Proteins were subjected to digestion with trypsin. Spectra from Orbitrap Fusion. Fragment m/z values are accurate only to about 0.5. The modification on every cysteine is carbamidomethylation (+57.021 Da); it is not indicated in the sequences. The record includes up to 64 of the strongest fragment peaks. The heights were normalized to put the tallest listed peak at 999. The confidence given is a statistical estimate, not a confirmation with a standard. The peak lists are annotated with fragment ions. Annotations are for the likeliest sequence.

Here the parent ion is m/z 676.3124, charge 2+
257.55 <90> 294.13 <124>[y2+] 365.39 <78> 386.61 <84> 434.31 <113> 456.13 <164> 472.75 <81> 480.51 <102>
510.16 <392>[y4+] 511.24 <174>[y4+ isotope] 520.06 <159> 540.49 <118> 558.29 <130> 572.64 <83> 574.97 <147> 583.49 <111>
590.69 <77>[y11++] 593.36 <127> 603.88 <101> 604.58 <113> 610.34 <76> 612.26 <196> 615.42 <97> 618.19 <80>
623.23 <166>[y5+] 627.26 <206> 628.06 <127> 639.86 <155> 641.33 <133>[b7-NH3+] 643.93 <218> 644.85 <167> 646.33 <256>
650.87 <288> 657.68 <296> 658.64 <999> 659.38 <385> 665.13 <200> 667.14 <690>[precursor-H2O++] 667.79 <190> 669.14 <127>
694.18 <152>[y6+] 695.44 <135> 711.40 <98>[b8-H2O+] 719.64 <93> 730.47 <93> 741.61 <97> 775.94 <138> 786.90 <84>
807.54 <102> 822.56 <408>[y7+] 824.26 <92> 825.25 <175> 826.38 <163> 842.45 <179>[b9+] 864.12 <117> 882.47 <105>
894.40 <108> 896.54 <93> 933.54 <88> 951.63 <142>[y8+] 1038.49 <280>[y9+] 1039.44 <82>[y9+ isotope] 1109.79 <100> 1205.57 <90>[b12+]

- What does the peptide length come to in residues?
  The peptide is 13 residues long.

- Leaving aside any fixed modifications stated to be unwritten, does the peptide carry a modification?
  Yes, the peptide bears oxidation on M12.

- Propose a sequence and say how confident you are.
  #1 GNAASEQALSEM[+15.9949]K	99%

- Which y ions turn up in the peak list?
  y2, y4, y5, y6, y7, y8, y9 and y11.